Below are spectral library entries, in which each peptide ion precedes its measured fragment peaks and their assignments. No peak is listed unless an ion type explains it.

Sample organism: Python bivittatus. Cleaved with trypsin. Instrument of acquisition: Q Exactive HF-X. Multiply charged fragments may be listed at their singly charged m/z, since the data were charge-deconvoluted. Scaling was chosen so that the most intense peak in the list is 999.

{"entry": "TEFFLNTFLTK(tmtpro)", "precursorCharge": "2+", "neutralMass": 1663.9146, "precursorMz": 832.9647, "moz": [120.081, 216.098, 231.098, 267.149, 295.145, 305.214, 360.155, 378.166, 451.320, 497.239, 507.224, 525.235, 552.368, 620.308, 665.452, 812.520, 913.568, 1010.590, 1027.611, 1123.669, 1140.695], "relInt": [188, 74, 366, 106, 190, 191, 52, 460, 999, 117, 69, 163, 888, 56, 748, 593, 177, 279, 554, 71, 234], "ann": ["imm. F", "NT internal", "b2", "FF-CO internal", "FF internal", "cleaved tag", "b3-H2O", "b3", "y1", "a4", "b4-H2O", "b4", "y2", "b5-H2O", "y3", "y4", "y5", "y6-NH3", "y6", "y7-NH3", "y7"]}
Reliability: confident

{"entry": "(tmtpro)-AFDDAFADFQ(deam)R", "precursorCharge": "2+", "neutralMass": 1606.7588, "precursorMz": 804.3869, "moz": [112.087, 120.081, 158.092, 175.119, 277.118, 287.134, 304.161, 305.214, 334.139, 348.256, 376.251, 434.206, 449.167, 451.230, 523.319, 549.228, 566.256, 637.293, 638.346, 753.374, 784.362, 824.412, 855.399, 970.423, 971.479, 1042.514, 1085.454, 1157.539, 1232.522, 1607.759], "relInt": [44, 363, 57, 514, 35, 30, 33, 146, 51, 62, 149, 30, 29, 675, 44, 37, 47, 42, 76, 216, 49, 200, 646, 327, 36, 33, 51, 160, 95, 999], "ann": ["imm. R-NH3", "imm. F", "y1-NH3", "y1", "FQ(deam) internal", "y2-NH3", "y2", "cleaved tag", "DAF internal", "a1", "b1", "y3-NH3", "FDDA internal", "y3", "b2", "y4-NH3", "y4", "y5", "b3", "b4", "y6", "b5", "y7", "y8", "b6", "b7", "y9", "b8", "y10", "precursor"]}
Reliability: confident

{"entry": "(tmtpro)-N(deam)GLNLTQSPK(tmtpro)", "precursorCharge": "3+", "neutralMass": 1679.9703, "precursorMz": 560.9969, "moz": [157.097, 185.092, 188.103, 197.128, 198.087, 200.140, 212.103, 215.139, 216.098, 228.134, 230.114, 305.214, 317.145, 373.230, 420.241, 451.320, 477.263, 548.373, 590.347, 617.394, 635.405, 676.396, 704.390, 745.454, 746.437, 763.463, 789.479, 817.474, 864.512, 900.510, 901.494, 918.521, 1046.581], "relInt": [28, 18, 21, 29, 35, 15, 16, 18, 33, 24, 68, 82, 23, 18, 99, 356, 291, 999, 382, 27, 252, 62, 998, 26, 83, 47, 62, 210, 26, 104, 43, 98, 16], "ann": ["SP-CO internal", "SP internal", "QS-CO internal", "LT-H2O internal", "QS-H2O internal", "LN-CO internal", "TQ-H2O internal", "LT internal", "QS internal", "LN internal", "TQ internal", "cleaved tag", "TQS internal", "y4-H2O(2+)", "b1", "y1", "b2", "y2", "b3", "y3-H2O", "y3", "a4", "b4", "y4-H2O", "y4-NH3", "y4", "a5", "b5", "y5", "b6-H2O", "b6-NH3", "b6", "b7"]}
Reliability: confident

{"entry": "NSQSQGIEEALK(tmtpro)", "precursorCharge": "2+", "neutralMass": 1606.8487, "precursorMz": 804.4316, "moz": [174.087, 184.072, 198.087, 202.082, 216.098, 273.119, 285.119, 299.171, 303.130, 305.214, 312.130, 313.114, 330.141, 386.203, 399.162, 400.147, 417.173, 451.320, 527.221, 564.404, 584.241, 585.226, 602.253, 635.441, 698.309, 746.474, 764.484, 875.516, 893.526, 1006.610, 1045.621, 1063.632, 1173.678, 1174.665, 1191.690, 1278.722, 1388.771], "relInt": [59, 33, 88, 143, 253, 95, 43, 35, 36, 83, 168, 142, 246, 33, 103, 53, 124, 999, 29, 627, 33, 88, 79, 536, 33, 87, 379, 148, 669, 130, 38, 417, 47, 63, 47, 132, 30], "ann": ["a2", "b2-H2O", "SQ-H2O internal", "b2", "SQ internal", "SQG internal", "SQS-H2O internal", "QGI internal", "SQS internal", "cleaved tag", "b3-H2O", "b3-NH3", "b3", "SQGI internal", "b4-H2O", "b4-NH3", "b4", "y1", "b5-H2O", "y2", "b6-H2O", "b6-NH3", "b6", "y3", "b7-NH3", "y4-H2O", "y4", "y5-H2O", "y5", "y6", "y7-H2O", "y7", "y8-H2O", "y8-NH3", "y8", "y9", "y10-H2O"]}
Reliability: confident

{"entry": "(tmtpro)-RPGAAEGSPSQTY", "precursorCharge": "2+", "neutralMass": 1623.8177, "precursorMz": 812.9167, "moz": [136.076, 157.097, 182.081, 185.092, 202.119, 230.113, 265.118, 283.129, 295.140, 313.150, 393.176, 414.198, 461.315, 577.262, 595.272, 669.401, 803.910, 858.511, 869.479, 886.506, 943.527, 1002.564, 1012.547, 1013.534, 1030.559, 1109.601, 1127.612, 1164.514, 1186.651, 1196.633, 1214.644, 1314.707, 1324.691, 1342.702, 1415.754, 1425.737, 1443.748, 1624.822], "relInt": [38, 19, 137, 35, 28, 21, 24, 128, 48, 59, 60, 37, 100, 22, 87, 19, 84, 46, 21, 164, 66, 253, 84, 74, 370, 24, 36, 43, 136, 103, 249, 396, 143, 556, 112, 90, 196, 999], "ann": ["imm. Y", "SP-CO internal", "y1", "SP internal", "QT-CO internal", "QT internal", "y2-H2O", "y2", "PSQ-H2O internal", "PSQ internal", "y3-H2O", "PSQT internal", "b1", "y5-H2O", "y5", "b4-NH3", "precursor-H2O(2+)", "a6", "b6-NH3", "b6", "b7", "a8", "b8-H2O", "b8-NH3", "b8", "b9-H2O", "b9", "y12", "a10", "b10-H2O", "b10", "a11", "b11-H2O", "b11", "a12", "b12-H2O", "b12", "precursor"]}
Reliability: confident